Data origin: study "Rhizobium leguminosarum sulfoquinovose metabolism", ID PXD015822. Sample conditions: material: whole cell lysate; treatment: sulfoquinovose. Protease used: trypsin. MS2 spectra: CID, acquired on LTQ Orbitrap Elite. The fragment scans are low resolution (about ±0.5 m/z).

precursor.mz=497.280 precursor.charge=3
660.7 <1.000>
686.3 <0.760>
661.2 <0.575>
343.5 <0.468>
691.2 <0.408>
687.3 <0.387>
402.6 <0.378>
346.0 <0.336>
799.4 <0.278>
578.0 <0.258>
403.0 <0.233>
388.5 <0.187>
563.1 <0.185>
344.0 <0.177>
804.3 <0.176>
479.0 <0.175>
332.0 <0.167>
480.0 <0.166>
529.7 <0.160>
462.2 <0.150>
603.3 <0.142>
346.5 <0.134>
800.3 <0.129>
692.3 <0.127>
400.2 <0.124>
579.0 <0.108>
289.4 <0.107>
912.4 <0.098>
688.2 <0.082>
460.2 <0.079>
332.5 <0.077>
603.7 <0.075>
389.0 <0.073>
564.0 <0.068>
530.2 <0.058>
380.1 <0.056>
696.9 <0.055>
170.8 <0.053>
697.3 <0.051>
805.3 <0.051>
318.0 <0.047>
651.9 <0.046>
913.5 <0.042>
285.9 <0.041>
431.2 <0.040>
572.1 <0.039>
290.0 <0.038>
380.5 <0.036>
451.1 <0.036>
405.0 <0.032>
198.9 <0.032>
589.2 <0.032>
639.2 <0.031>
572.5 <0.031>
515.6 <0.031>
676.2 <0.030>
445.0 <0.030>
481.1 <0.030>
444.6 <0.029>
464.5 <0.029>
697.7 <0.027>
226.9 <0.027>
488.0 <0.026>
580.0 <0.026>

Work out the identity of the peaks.
y4 = 460.2 | y5 +E = 589.2 | y6 +P = 686.3 | y6++ = 343.5 | y7 +L = 799.4 | y7++ = 400.2 | y8 +I = 912.4 | y11++ +EHV = 639.2 | y12++ +D = 696.9 | b4 = 479.0 | b5 +V = 578.0 | b5++ = 289.4 | b6 +I = 691.2 | b6++ = 346.0 | b7 +L = 804.3 | b7++ = 402.6 | b9++ +PE = 515.6 | b10-H2O++ = 563.1 | b5 iso1 = 579.0 | y6 iso1 = 687.3 | b6 iso1 = 692.3 | y7 iso1 = 800.3 | b7 iso1 = 805.3 | y8 iso1 = 913.5

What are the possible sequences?
PDEHVILPEIISK - 0.99

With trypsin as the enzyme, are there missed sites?
Count: 0.

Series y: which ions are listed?
y4, y5, y6, y7, y8, y11 and y12.